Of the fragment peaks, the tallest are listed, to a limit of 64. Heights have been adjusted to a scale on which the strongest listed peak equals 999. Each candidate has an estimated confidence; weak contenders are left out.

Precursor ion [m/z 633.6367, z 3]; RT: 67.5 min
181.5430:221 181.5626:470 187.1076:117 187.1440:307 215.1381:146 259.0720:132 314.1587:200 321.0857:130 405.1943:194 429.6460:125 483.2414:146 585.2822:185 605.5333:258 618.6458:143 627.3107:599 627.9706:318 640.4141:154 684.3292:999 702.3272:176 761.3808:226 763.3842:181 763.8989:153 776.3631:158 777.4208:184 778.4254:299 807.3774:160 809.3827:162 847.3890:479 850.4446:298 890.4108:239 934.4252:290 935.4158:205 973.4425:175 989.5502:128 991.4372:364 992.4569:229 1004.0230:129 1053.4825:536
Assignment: VDKATFM[+15.9949]VGSYGPRPEE
Est. probability: 0.90
Close rivals: none close
Mods: oxidation on M7; Molecular formula: C83H127N21O28S; Calculated mass: 1897.8880 Da; Mass error: +0.1 ppm; Bond coverage: 7 of 16; Taxon: Mus musculus; Order not fixed by the main ion series: V1-M7, P13-R14, P15-E17
Marked peaks: a2 (187.11); y5++ (314.16); b7++ (405.19); b9++ (483.24); y5 (627.31); parent-NH3+++ (627.97); y6 (684.33); b14++ (763.38); b7 (809.38); y7 (847.39); y8 (934.43); y9-H2O (973.44); y9 (991.44)

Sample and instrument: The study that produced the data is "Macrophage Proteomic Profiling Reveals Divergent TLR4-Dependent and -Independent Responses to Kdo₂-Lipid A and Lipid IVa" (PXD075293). The sample material stems from Mus musculus. The sample: strain: immortalized bone-marrow-derived macrophages (iBMDM); material: cells; genotype: AOAH knockout; treatment: Pam3CSK4 priming then transfected Kdo2-lipid A (double stimulation); time: 6 h priming then 24 h transfection. The protease here was trypsin. Instrument = LTQ Orbitrap Elite; fragmentation = HCD.